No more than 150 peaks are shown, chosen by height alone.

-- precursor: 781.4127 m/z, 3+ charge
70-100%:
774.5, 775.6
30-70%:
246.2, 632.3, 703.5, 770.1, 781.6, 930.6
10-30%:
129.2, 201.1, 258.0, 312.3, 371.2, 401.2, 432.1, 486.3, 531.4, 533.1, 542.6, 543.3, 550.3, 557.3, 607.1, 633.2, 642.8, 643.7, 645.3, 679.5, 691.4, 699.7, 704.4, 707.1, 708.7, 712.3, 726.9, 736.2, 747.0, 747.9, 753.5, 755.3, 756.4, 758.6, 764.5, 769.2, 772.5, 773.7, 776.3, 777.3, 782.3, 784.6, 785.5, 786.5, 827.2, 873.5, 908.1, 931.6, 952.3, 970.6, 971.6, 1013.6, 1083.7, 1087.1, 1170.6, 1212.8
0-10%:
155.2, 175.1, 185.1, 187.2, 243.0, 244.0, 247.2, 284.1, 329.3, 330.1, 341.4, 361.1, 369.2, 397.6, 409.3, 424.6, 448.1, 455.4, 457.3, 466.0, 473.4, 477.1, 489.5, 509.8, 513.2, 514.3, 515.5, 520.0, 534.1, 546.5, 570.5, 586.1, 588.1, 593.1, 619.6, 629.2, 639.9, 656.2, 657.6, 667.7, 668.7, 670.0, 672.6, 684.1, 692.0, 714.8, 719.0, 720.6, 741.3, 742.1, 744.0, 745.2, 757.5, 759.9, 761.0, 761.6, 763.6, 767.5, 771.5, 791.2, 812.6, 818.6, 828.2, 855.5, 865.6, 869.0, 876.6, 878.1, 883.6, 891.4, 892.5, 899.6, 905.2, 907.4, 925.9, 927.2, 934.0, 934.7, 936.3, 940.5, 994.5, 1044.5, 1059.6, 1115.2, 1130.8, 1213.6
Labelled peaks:
175.1  y1
246.2  y2
361.1  y3
432.1  y4
531.4  y5
632.3  y6
703.5  y7
774.5  y8
873.5  y9
930.6  y10
1059.6  y11
1130.8  y12
1115.2  y23²⁺
201.1  b2
330.1  b3
401.2  b4
784.6  b8
899.6  b9
970.6  b10
1083.7  b11
542.6  b11²⁺
1212.8  b12
607.1  b12²⁺
707.1  b14²⁺
767.5  b8-NH3
775.6  parent-H2O³⁺
633.2  y6 isotope
704.4  y7 isotope
931.6  y10 isotope
Best candidate: LSEALKAADALEAEGVAATVADAR (99%)
Modified residues: none; Monoisotopic mass: 2341.2125 Da; Backbone bonds with an ion: 20 of 23; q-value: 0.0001; Neutral mass: 2341.216 Da

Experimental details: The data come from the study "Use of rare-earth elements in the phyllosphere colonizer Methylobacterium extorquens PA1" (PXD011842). The sample derives from Methylorubrum extorquens PA1. Sample conditions: strain: PA1; material: bacterial cells; setting: in planta (Arabidopsis thaliana phyllosphere). The sample was digested using trypsin. The peptide ions were fragmented by HCD; the mass spectrometer was Orbitrap Fusion. MS2 resolution: low (0.5 m/z tolerance).